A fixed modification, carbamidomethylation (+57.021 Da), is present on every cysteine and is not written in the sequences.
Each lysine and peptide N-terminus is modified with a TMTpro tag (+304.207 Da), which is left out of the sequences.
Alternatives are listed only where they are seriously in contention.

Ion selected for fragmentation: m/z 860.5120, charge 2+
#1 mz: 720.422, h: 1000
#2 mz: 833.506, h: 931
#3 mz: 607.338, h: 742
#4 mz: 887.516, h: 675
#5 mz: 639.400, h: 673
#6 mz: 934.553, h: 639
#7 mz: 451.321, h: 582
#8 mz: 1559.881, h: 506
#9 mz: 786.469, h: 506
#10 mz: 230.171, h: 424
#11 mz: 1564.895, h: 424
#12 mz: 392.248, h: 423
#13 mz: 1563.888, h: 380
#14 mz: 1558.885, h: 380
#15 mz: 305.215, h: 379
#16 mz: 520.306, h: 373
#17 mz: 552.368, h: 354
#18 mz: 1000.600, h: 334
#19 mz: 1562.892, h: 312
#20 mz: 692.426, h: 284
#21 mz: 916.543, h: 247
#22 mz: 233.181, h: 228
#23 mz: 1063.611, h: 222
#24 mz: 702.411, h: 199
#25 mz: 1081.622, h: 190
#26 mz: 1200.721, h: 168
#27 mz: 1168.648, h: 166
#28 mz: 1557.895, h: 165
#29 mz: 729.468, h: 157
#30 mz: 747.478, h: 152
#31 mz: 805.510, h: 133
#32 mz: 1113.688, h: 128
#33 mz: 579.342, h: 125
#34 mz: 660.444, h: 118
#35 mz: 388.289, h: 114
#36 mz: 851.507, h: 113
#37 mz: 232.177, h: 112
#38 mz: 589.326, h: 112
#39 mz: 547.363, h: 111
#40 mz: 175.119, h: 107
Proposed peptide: SQSLLTFSTK [very high]
Modified residues: only the fixed ones | Elemental formula: C65[13C]14H132N14[15N]4O23 | Precursor mass error: +1.8 ppm | Explained intensity: 72% | Neutral mass: 1719.009 Da | Order taken from the database: none
Explained peaks:
#1 mz: 720.422, h: 1000, ion: b(4)+
#2 mz: 833.506, h: 931, ion: b(5)+
#3 mz: 607.338, h: 742, ion: b(3)+
#4 mz: 887.516, h: 675, ion: y(5)+
#5 mz: 639.400, h: 673, ion: y(3)+
#6 mz: 934.553, h: 639, ion: b(6)+
#7 mz: 451.321, h: 582, ion: y(1)+
#8 mz: 1559.881, h: 506, ion: ?
#9 mz: 786.469, h: 506, ion: y(4)+
#10 mz: 230.171, h: 424, ion: ?
#11 mz: 1564.895, h: 424, ion: ?
#12 mz: 392.248, h: 423, ion: b(1)+
#13 mz: 1563.888, h: 380, ion: ?
#14 mz: 1558.885, h: 380, ion: ?
#15 mz: 305.215, h: 379, ion: intact tag
#16 mz: 520.306, h: 373, ion: b(2)+
#17 mz: 552.368, h: 354, ion: y(2)+
#18 mz: 1000.600, h: 334, ion: y(6)+
#19 mz: 1562.892, h: 312, ion: ?
#20 mz: 692.426, h: 284, ion: a(4)+
#21 mz: 916.543, h: 247, ion: b(6)-H2O+
#22 mz: 233.181, h: 228, ion: ?
#23 mz: 1063.611, h: 222, ion: b(7)-H2O+
#24 mz: 702.411, h: 199, ion: b(4)-H2O+
#25 mz: 1081.622, h: 190, ion: b(7)+
#26 mz: 1200.721, h: 168, ion: y(8)+
#27 mz: 1168.648, h: 166, ion: b(8)+
#28 mz: 1557.895, h: 165, ion: ?
#29 mz: 729.468, h: 157, ion: ?
#30 mz: 747.478, h: 152, ion: ?
#31 mz: 805.510, h: 133, ion: a(5)+
#32 mz: 1113.688, h: 128, ion: y(7)+
#33 mz: 579.342, h: 125, ion: a(3)+
#34 mz: 660.444, h: 118, ion: ?
#35 mz: 388.289, h: 114, ion: ?
#36 mz: 851.507, h: 113, ion: precursor-H2O++
#37 mz: 232.177, h: 112, ion: ?
#38 mz: 589.326, h: 112, ion: b(3)-H2O+
#39 mz: 547.363, h: 111, ion: ?
#40 mz: 175.119, h: 107, ion: ?

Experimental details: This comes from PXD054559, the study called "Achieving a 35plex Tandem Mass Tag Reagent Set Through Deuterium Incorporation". Organism of origin: Homo sapiens. Experimental condition: material: cells. The enzyme used for digestion was trypsin. Precursor fragmentation: HCD.